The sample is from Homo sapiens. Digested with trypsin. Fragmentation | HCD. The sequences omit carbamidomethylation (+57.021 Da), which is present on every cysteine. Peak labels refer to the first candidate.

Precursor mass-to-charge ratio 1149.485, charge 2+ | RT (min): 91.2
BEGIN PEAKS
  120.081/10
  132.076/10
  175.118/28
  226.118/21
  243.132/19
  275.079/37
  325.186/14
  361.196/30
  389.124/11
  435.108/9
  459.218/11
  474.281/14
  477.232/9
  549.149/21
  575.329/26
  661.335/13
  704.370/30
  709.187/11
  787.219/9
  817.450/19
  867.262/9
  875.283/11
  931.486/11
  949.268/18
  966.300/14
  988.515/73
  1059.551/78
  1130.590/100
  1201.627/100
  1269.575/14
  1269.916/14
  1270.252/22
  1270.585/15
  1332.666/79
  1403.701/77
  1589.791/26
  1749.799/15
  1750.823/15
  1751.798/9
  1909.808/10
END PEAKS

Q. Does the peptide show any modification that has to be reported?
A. The answer is no.

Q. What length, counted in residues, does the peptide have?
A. 19 residues long.

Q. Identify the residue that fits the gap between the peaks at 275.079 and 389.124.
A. The spacing comes out at 114.045. That corresponds to asparagine (N), residue mass 114.043.

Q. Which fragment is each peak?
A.
| m/z | ion |
|---|---|
| 1201.627 | y11 |
| 1130.590 | y10 |
| 1332.666 | y12 |
| 1059.551 | y9 |
| 1403.701 | y13 |
| 988.515 | y8 |
| 275.079 | b2 |
| 704.370 | y5 |
| 361.196 | y2 |
| 175.118 | y1 |
| 575.329 | y4 |
| 1589.791 | y14 |
| 549.149 | b4 |
| 243.132 | IE internal |
| 817.450 | y6 |
| 949.268 | b7-NH3 |
| 1749.799 | y15 |
| 966.300 | b7 |
| 474.281 | y3 |
| 709.187 | b5 |
| 389.124 | b3 |
| 931.486 | y7 |
| 435.108 | CNC internal |

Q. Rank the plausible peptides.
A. NCNCCWAMAAAGNIETLWR
How sure: 99%